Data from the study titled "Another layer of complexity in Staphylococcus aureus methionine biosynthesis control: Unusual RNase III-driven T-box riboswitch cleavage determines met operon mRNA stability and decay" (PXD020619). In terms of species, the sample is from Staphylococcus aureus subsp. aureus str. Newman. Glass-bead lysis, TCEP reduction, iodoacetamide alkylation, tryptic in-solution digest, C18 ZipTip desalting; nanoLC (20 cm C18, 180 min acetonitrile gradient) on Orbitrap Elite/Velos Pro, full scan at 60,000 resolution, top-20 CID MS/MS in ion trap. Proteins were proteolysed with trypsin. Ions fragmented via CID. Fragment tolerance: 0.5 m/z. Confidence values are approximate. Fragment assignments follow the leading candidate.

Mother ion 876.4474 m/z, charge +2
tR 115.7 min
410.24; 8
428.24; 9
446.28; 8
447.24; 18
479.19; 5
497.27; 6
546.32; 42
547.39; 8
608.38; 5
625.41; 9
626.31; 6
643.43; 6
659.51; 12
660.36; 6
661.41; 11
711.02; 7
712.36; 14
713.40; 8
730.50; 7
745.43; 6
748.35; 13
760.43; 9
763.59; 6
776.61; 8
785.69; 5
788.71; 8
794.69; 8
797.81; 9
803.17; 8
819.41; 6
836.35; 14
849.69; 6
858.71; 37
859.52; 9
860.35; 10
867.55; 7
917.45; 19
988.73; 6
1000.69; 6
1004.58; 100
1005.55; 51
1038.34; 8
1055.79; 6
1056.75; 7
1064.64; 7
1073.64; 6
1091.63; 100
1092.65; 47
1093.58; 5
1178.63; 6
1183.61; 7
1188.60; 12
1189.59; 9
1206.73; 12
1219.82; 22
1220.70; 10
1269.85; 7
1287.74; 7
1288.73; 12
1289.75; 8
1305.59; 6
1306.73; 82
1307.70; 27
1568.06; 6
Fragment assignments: 1091.63 = y9+, 1004.58 = y8+, 1306.73 = y11+, 1005.55 = y8+ M+1, 1092.65 = y9+ M+1, 546.32 = y4+, 1307.70 = y11+ M+1, 1219.82 = y10+, 447.24 = y3+, 748.35 = b8+, 1206.73 = b12+, 1288.73 = b13-NH3+ or y11-H2O+, 1188.60 = b12-H2O+, 659.51 = y5+, 661.41 = b7+, 1220.70 = y10+ M+1, 760.43 = y6+, 428.24 = b5-H2O+, 446.28 = b5+, 547.39 = y4+ M+1, 1287.74 = b13-H2O+, 730.50 = b8-H2O+, 867.55 = precursor-H2O++, 1305.59 = b13+, 643.43 = b7-H2O+, 660.36 = y5+ M+1, 1178.63 = a12+, 1073.64 = y9-H2O+, 1093.58 = b11+
Shortlist:
1. ASSSISQSPFTIVFDR[Label:13C(6)15N(4)] | firm
Elemental formula: C71[13C]6H120N16[15N]4O26 | Mass error: +2.1 ppm | Matched intensity: 69% | Protein: Amino acid permease (NWMN_1245, A0A0H3KCK4) | Location: 268-283 | Order not shown by the fragments: A1-I5, P9-F10, F14-R16